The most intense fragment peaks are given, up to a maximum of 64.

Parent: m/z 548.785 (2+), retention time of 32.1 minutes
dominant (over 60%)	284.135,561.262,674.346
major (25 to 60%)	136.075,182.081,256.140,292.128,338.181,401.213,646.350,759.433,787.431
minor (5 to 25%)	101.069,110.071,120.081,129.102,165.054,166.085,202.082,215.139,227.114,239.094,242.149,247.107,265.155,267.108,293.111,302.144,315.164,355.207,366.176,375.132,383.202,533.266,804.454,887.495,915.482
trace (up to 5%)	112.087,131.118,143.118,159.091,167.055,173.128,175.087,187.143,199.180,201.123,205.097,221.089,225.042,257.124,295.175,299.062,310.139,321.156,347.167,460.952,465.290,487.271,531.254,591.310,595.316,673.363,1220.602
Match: SRTSELLQY
ID confidence: almost certain
Modified residues: none | Elemental formula: C47H77N13O17 | Monoisotopic mass: 1095.5560 Da | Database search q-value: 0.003 | From protein: Putative 2C-like protein phosphatase (PA4673.14, C6JW52) | Position in protein: 182-190 | Protein's organism: Pseudomonas aeruginosa | Measured neutral mass: 1095.555 Da
Assignments: imm(R-17) at 112.087; imm(Y) at 136.075; y1 at 182.081; b2-17 at 227.114; y2-18 at 292.128; y2-17 at 293.111; y2 at 310.139; a5 at 533.266; b5 at 561.262; a6 at 646.350; b6 at 674.346; a7 at 759.433; b7 at 787.431; a8 at 887.495; b8 at 915.482

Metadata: Sample source (organism): Pseudomonas aeruginosa PAO1. Conditions of this sample: strain: MPAO1; extract: in-gel protease digest. Digest: chymotrypsin. MS used: Q Exactive HF.